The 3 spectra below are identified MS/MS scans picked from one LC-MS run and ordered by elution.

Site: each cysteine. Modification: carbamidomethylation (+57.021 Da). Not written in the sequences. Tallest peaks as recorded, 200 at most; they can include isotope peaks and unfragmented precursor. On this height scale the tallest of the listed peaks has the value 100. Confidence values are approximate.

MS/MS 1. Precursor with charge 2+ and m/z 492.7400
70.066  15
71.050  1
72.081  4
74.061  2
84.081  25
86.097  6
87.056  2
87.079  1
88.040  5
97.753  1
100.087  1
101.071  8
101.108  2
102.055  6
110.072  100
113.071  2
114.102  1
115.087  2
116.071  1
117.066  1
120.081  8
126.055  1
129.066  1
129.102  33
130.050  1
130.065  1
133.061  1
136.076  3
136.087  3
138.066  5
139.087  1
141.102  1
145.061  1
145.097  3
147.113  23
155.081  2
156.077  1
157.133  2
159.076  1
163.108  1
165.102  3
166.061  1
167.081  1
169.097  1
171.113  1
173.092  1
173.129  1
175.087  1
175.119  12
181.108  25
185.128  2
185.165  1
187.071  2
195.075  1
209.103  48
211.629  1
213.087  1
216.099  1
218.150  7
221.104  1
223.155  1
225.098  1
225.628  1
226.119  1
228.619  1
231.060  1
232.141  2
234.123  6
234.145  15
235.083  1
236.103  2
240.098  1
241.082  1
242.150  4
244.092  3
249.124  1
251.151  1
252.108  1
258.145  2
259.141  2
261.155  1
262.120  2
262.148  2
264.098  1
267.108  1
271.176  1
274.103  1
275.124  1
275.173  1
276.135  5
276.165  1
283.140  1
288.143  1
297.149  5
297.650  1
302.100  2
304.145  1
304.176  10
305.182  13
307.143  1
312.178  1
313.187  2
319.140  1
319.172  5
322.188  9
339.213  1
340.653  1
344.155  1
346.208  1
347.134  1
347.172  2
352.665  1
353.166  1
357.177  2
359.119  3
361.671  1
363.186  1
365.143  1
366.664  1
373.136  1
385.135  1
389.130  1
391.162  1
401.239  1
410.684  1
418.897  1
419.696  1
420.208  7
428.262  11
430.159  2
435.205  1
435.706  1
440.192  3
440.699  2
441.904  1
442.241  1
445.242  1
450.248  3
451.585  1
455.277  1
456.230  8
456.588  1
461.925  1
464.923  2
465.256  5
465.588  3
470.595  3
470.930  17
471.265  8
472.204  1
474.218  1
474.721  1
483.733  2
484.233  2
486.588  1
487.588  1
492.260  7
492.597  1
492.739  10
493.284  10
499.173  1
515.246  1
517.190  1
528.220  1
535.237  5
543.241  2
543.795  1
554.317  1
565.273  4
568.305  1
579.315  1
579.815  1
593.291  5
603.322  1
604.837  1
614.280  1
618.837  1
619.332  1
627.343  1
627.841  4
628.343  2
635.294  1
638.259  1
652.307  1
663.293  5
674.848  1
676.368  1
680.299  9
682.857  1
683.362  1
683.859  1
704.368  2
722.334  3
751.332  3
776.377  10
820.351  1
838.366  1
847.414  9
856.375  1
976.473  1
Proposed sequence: HAIQDDASK, almost certain, 99%
Mods: none; Monoisotopic mass: 983.4672 Da; Intensity explained: 59%; Cleavages seen: 8 of 8; Protein's organism: Canis lupus; Neutral mass: 983.465 Da
Peak identities: y1 +K 147.113, y2 +S 234.145, y3 +A 305.182, y4 +D 420.208, y5 +D 535.237, y6 +Q 663.293, y7 +I 776.377, y8 +A 847.414, b2 +HA 209.103, b3 +I 322.188, b4 +Q 450.248, b4++ 225.628, b5 +D 565.273, b5++ 283.140, b6 +D 680.299, b6++ 340.653, b7 +A 751.332, b8 +S 838.366, y1-H2O 129.102, b3-H2O 304.176, b8-H2O 820.351, b8-H2O++ 410.684, a2 181.108, a6 652.307, p-H2O++ 483.733, p++ 492.739, int. AI-CO 157.133, int. AS 159.076, int. AI 185.128, int. DA 187.071, int. QD-CO 216.099, int. DD 231.060, int. IQ 242.150, int. QD 244.092, int. DAS 274.103, int. DDA 302.100, int. AIQ 313.187, int. IQD 357.177, int. QDD 359.119, int. DDAS 389.130, int. QDDA 430.159, int. IQDD 472.204, imm K-NH3 84.081, imm L/I 86.097, imm D 88.040, imm Q 101.071, imm K 101.108, imm H 110.072, p-H2O++ iso1 484.233

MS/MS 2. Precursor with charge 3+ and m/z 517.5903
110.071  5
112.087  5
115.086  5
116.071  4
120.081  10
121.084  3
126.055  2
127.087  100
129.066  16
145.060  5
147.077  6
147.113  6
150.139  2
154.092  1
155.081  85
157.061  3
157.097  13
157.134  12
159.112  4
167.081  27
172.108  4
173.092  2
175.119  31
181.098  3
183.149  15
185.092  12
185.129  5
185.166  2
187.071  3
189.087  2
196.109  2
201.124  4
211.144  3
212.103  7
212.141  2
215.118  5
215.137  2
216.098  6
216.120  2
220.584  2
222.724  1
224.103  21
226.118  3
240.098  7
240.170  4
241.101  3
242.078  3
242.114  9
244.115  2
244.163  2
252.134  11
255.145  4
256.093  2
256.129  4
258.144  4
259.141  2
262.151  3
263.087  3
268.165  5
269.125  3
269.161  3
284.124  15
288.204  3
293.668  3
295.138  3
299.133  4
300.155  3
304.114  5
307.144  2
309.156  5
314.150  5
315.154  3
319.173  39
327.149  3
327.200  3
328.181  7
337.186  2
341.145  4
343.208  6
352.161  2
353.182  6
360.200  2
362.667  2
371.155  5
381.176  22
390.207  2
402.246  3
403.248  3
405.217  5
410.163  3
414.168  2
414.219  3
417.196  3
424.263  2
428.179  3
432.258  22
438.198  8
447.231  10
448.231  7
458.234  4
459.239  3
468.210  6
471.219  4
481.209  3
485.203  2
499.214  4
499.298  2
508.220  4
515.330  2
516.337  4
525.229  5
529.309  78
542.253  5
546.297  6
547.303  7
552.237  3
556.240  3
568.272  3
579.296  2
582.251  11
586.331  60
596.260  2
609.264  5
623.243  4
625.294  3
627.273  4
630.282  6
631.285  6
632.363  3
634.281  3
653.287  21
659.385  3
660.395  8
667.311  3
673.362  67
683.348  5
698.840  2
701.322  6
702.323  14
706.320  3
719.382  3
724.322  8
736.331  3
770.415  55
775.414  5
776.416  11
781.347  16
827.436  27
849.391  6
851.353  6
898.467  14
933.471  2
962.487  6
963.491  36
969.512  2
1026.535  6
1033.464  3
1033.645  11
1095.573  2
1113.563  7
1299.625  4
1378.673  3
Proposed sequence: GPPGESGAAGPSGPIGSR, almost certain, 99%
Mods: none; Monoisotopic mass: 1549.7485 Da; Intensity explained: 67%; Cleavages seen: 16 of 17; Protein's organism: Canis lupus; Neutral mass: 1549.749 Da
Peak identities: y1 +R 175.119, y2 +S 262.151, y3 +G 319.173, y4 +I 432.258, y5 +P 529.309, y6 +G 586.331, y6++ 293.668, y7 +S 673.362, y7++ 337.186, y8 +P 770.415, y9 +G 827.436, y9++ 414.219, y10 +A 898.467, y11 +A 969.512, y12 +G 1026.535, y13 +S 1113.563, y15 +GE 1299.625, y16++ +P 698.840, b2 +GP 155.081, b3 +P 252.134, b4 +G 309.156, b5 +E 438.198, b6 +S 525.229, b7 +G 582.251, b8 +A 653.287, b9 +A 724.322, b10 +G 781.347, y7-H2O++ 328.181, y9-H2O++ 405.217, y16-H2O 1378.673, b9-H2O 706.320, a2 127.087, a8 625.294, int. GA 129.066, int. SG 145.060, int. PS-CO 157.097, int. PS-H2O 167.081, int. PI-CO 183.149, int. PS 185.092, int. GE 187.071, int. PI 211.144, int. SGA 216.098, int. GPS-H2O 224.103, int. AGP 226.118, int. GPS 242.114, int. IGS 258.144, int. GPI 268.165, int. PGE 284.124, int. GPSG 299.133, int. PGES 371.155, int. PPGE 381.176, int. PGESG 428.179, int. PPGES 468.210, int. PGESGA 499.214, imm R-NH3 112.087

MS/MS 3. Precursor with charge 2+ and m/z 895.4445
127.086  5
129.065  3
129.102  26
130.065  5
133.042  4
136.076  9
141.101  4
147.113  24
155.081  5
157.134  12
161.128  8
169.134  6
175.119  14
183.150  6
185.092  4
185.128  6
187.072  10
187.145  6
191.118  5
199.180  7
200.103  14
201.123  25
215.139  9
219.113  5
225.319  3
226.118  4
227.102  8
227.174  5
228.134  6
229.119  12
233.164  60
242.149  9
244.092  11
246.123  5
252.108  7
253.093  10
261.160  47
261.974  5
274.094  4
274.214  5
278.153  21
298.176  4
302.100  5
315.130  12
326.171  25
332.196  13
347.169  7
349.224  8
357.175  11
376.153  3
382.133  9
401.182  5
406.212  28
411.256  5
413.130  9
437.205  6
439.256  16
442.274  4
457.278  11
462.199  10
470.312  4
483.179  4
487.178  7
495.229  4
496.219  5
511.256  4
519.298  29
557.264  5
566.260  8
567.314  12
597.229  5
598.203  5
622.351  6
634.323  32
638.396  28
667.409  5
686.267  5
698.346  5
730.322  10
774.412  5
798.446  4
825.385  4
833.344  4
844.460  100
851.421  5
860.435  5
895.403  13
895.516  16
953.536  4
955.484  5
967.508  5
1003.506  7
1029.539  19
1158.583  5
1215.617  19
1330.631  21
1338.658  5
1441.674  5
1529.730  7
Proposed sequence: IFAQDGEGQPIDIQMK, almost certain, 99%
Mods: none; Monoisotopic mass: 1788.8716 Da; Intensity explained: 59%; Cleavages seen: 11 of 15; Protein's organism: Canis lupus; Neutral mass: 1788.874 Da
Peak identities: y1 +K 147.113, y2 +M 278.153, y3 +Q 406.212, y4 +I 519.298, y5 +D 634.323, y7 +PI 844.460, y9 +GQ 1029.539, y10 +E 1158.583, y12 +DG 1330.631, y14 +AQ 1529.730, b2 +IF 261.160, b3 +A 332.196, y1-H2O 129.102, y8-NH3 955.484, y13-NH3 1441.674, a2 233.164, int. GE 187.072, int. FA-CO 191.118, int. AQ 200.103, int. ID-CO 201.123, int. FA 219.113, int. QP 226.118, int. ID 229.119, int. IQ 242.149, int. QD 244.092, int. DGE 302.100, int. AQD 315.130, int. PID 326.171, int. FAQ 347.169, int. DIQ 357.175, int. PIDI 439.256, int. FAQD 462.199, int. PIDIQ 567.314

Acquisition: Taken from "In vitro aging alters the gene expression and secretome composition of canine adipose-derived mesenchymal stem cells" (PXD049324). Sample organism: Canis lupus familiaris. The study asks how in vitro aging (serial passaging) of canine adipose-derived mesenchymal stem cells changes their gene expression and secretome. Conditioned serum-free medium was collected from cells of six donors at passages 3 and 6 and analysed by LC-MS/MS proteomics. Sample details: strain: adipose-derived mesenchymal stem cells; material: secretome (conditioned culture medium); health: healthy donor; medium: serum-free DMEM low glucose, 48 h; extract: TCA/deoxycholate protein precipitation, trypsin digest. For digestion, trypsin was used. The instrument was Q Exactive Plus.